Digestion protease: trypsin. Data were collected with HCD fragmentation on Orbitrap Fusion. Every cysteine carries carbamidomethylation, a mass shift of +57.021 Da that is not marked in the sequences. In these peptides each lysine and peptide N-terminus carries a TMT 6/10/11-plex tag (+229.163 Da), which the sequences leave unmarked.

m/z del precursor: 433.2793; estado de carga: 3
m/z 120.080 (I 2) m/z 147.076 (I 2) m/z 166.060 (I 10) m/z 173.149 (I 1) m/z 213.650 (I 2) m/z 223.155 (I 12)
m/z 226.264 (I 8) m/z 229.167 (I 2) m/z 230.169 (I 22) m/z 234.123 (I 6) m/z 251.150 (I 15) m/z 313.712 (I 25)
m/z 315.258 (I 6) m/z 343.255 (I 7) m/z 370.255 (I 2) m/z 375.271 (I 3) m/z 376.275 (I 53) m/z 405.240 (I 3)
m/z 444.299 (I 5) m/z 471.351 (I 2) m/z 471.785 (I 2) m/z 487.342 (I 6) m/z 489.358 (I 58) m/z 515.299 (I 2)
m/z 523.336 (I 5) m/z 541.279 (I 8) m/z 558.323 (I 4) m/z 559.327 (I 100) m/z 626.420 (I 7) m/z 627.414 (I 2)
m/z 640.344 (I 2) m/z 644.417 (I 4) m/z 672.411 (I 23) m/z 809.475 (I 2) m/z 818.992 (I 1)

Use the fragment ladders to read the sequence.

The precursor appears at m/z 433.2793 with charge 3+; its neutral mass is 1296.816 Da.

The y ladder begins at 19.018 (water plus a proton) and is read from the C-terminus:
y1 376.275: +357.257 = K(+229.16)
y2 489.358: +113.083 = L/I
y3 626.420: +137.062 = H
The gap from the last y ion to the whole peptide (MH+) is 671.40, which corresponds to a gap, not read here

Start at 1.007 (a proton) and follow the b series from the N-terminus:
b1 343.255: +342.248 = L/I with the terminal +229.16
b2 444.299: +101.044 = T
b3 559.327: +115.028 = D
b4 672.411: +113.084 = L/I
b5 809.475: +137.064 = H
The whole peptide (MH+ - H2O) lies 470.34 above the last b ion, matching maybe K(+229.16) + L/I; order not shown

We match the spectrum to ITDIHIK, calculated mass 1296.817 Da. Caveat: nothing in these steps tells L from I.

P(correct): 0.99
Explained peaks:
m/z 376.275: y1+
m/z 489.358: y2+
m/z 626.420: y3+
m/z 313.712: y3++
m/z 370.255: y4++
m/z 343.255: b1+
m/z 444.299: b2+
m/z 559.327: b3+
m/z 672.411: b4+
m/z 809.475: b5+
m/z 405.240: b5++
m/z 471.351: y2-H2O+
m/z 315.258: a1+
m/z 644.417: a4+
m/z 223.155: int IH-CO
m/z 251.150: int IH
m/z 230.169: intact tag